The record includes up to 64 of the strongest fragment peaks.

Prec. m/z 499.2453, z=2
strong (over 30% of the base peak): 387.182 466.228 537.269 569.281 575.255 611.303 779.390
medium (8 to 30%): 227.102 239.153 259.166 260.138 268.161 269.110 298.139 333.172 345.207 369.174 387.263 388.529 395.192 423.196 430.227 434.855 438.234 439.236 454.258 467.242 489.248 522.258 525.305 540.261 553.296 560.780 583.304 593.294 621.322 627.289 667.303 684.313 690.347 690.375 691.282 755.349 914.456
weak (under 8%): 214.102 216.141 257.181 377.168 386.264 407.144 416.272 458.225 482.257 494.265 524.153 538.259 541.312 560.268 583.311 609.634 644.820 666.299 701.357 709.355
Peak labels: b(6) = 611.30; y(4) = 387.18; b(8) = 779.39; int. PEAPA = 466.23; b(6)-H2O = 593.29; int. APE = 298.14; y(7) = 684.31; y(8) = 755.35; a(6) = 583.30; y(4)-H2O = 369.17; b(5) = 540.26; b(5)-H2O = 522.26; b(7)-H2O = 690.35; int. PEAP = 395.19; y(7)-H2O = 666.30; y(5) = 458.23
Peptide matches:
#1 ELAPEAPAAE [very strong, 98%]
Modifications: none; Elemental formula: C43H68N10O17; Calculated monoisotopic mass: 996.4764 Da; Precursor error: -0.3 ppm; Protein match: Small ribosomal subunit protein uS2 (rpsB, B8GWS3); Protein positions: 251-260; Observed mass: 996.476 Da; Peptide ends: one end was not made by the enzyme

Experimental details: The sample was prepared from Caulobacter vibrioides NA1000. Sample details: strain: NA1000; medium: PYE. The digest was prepared with trypsin. Mass spectrometer: timsTOF Pro.